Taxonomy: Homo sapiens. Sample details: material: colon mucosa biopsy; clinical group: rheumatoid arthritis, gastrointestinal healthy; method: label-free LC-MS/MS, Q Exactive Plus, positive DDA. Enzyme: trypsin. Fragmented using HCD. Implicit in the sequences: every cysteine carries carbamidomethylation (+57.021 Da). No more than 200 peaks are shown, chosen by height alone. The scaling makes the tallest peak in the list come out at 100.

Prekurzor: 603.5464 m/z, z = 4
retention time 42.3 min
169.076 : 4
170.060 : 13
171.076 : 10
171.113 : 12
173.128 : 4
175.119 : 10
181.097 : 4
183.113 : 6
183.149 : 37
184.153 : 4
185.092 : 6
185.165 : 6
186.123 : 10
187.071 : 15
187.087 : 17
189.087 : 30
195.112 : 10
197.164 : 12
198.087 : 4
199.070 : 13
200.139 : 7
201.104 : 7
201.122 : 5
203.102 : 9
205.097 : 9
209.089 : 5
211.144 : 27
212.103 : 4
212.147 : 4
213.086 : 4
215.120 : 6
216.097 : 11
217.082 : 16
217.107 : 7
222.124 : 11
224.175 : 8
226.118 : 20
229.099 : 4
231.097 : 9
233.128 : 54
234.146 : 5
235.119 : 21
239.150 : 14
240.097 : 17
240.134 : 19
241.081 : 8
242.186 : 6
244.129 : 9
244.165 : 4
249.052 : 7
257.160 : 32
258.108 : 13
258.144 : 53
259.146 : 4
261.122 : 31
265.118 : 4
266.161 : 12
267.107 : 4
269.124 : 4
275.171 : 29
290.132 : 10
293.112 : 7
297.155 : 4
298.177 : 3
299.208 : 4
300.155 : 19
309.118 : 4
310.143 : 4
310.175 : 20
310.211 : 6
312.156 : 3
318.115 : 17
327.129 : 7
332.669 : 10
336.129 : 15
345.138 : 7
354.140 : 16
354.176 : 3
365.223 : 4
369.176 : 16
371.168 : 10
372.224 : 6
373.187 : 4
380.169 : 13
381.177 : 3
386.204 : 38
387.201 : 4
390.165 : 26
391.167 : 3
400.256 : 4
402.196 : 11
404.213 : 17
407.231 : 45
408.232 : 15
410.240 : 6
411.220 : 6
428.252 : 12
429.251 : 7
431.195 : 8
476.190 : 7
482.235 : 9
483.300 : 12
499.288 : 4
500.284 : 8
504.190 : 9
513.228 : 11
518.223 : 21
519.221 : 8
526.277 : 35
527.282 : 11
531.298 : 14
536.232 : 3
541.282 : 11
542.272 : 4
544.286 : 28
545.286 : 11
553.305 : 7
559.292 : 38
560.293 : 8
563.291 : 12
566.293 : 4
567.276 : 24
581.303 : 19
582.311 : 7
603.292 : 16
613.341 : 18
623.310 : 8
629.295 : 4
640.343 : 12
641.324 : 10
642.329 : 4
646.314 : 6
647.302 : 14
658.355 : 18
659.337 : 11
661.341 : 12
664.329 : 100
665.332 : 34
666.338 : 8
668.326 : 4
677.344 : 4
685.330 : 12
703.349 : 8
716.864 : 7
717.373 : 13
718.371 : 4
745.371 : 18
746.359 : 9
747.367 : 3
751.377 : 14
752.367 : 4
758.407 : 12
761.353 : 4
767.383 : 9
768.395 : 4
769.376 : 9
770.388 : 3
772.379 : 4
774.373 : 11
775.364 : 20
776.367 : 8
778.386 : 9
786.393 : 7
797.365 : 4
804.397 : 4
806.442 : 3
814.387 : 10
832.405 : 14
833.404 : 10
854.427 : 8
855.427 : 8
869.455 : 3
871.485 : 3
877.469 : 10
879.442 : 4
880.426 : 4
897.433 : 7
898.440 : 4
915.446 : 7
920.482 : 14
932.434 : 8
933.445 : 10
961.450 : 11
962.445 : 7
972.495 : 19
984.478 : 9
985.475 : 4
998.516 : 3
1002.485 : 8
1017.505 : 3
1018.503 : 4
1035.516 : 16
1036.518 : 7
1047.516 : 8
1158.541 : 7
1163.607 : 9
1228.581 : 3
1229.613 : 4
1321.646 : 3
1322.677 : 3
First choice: KLGEMWSEQSAKDKQPYEQK isolated at M+1 - highly likely, 85%; alternatively KLGEMWSEQ[Deamidated]SAKDKQPYEQK - less likely, 5%
PTMs: none
Formula: C105H164N28O35S
Theoretical neutral mass: 2409.1635 Da
Intensity explained: 38%
Bonds covered: 16 of 19
Protein: High mobility group protein B2 (HMGB2, P26583)
Neutral mass: 2410.156 Da (M+1 peak)
Peaks accounted for (best match): 664.329 y5, 258.144 y2-NH3, 386.204 y3-H2O, 559.292 b5, 665.332 y5 13C, 257.160 y2-H2O, 275.171 y2, 390.165 PYE internal, 567.276 y4, 518.223 QPYE internal, 775.364 y6-NH3, 300.155 LGE internal, 745.371 b6, 404.213 y3, 318.115 GEM internal, 1035.516 y8, 647.302 y5-NH3, 832.405 b7, 531.298 a5, 920.482 y7, 717.373 a6, 428.252 b4, 661.341 y11++, 541.282 b5-H2O, 774.373 y6-H2O, 402.196 SAKD internal, 961.450 b8, 814.387 b7-H2O, 933.445 a8, 833.404 b7 13C, 332.669 y5++, 1163.607 y9, 504.190 GEMW internal, 500.284 KDKQ internal, 224.175 b2-H2O, 666.338 y5 13C2, 560.293 b5 13C, 776.367 y6-NH3 13C, 431.195 LGEM internal, 1036.518 y8 13C, 716.864 y12-NH3++, 345.138 SEQ internal, 962.445 b8 13C, 327.129 SEQ-H2O internal, 1158.541 b10-H2O, 242.186 b2, 411.220 b4-NH3, 646.314 y5-H2O, 372.224 KDK internal, 410.240 b4-H2O, 373.187 b6++, 542.272 b5-NH3, 1018.503 y8-H2O 13C, 718.371 a6 13C, 761.353 y19+++, 400.256 a4, 259.146 y2-NH3 13C, 299.208 b3, 391.167 PYE internal 13C, 1017.505 y8-H2O